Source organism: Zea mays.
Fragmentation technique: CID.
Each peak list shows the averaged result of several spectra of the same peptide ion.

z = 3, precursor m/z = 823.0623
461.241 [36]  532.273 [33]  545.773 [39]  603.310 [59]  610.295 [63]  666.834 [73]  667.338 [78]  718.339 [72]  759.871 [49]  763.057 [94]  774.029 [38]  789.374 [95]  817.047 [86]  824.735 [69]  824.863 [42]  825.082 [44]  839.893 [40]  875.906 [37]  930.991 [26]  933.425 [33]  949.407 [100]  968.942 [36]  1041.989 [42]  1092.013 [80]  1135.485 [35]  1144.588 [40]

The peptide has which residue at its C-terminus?
Arginine (R)

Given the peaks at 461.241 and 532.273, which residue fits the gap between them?
Measured gap 71.032 versus residue mass 71.037: a match to alanine (A).

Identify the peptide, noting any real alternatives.
FHTLAFHHVELWC[Carbamidomethyl]ADAASAAGR (confidence 99%)

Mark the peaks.
y10 (949.407) | y9 (789.374) | precursor-H2O^3 (817.047) | y20^2 (1092.013) | b11^2 isotope (667.338) | b11^2 (666.834) | y8 (718.339) | b10^2 (610.295) | y7 (603.310) | b12^2 (759.871) | b13^2 (839.893) | b9^2 (545.773) | y21^3 (774.029) | y16^2 (875.906) | y5 (461.241) | y11 (1135.485) | y6 (532.273)